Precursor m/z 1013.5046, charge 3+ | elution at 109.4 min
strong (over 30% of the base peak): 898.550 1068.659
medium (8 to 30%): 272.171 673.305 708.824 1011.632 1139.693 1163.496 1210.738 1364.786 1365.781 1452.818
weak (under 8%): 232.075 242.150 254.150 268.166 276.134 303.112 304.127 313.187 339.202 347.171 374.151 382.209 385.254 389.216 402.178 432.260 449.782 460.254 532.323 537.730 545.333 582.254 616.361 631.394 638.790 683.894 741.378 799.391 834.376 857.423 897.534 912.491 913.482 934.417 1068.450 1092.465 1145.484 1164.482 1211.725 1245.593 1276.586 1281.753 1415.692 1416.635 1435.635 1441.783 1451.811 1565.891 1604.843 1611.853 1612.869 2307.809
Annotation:
| m/z | ion |
|---|---|
| 272.17 | y2 |
| 385.25 | y3 |
| 532.32 | y4 |
| 631.39 | y5 |
| 898.55 | y8 |
| 449.78 | y8^2+ |
| 1011.63 | y9 |
| 1068.66 | y10 |
| 1139.69 | y11 |
| 1210.74 | y12 |
| 1281.75 | y13 |
| 1441.78 | y14 |
| 1604.84 | y15 |
| 242.15 | b3 |
| 402.18 | b4 |
| 1092.47 | b12 |
| 1163.50 | b13 |
| 1276.59 | b14 |
| 1145.48 | b13-H2O |
| 1416.64 | b16-H2O |
| 232.08 | internal AC(cam) |
| 268.17 | internal GIP |
| 303.11 | internal AC(cam)A |
| 313.19 | internal AAGI |
| 339.20 | internal AGIP |
| 374.15 | internal C(cam)AAA |
Plausible peptides:
#1 AVAC(cam)ASTGDTSAALSAYC(cam)AAAGIPAVVFLPR (prob. 0.99)
PTMs: carbamidomethylation on C4 and carbamidomethylation on C18
Chemical formula: C132H212N36O42S2
Monoisotopic mass: 3037.5001 Da
Bonds covered: 17 of 30
Organism: Myxococcus xanthus
Residues whose order the peaks leave open: A1-A3, A5-A12, S15-A16, P24-V26, P30-R31

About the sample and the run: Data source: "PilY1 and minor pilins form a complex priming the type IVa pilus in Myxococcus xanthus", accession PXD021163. Source organism: Myxococcus xanthus DK 1622. Experimental condition: strain: DK1622 derivative. The proteins were cleaved with trypsin. Measured on Q Exactive.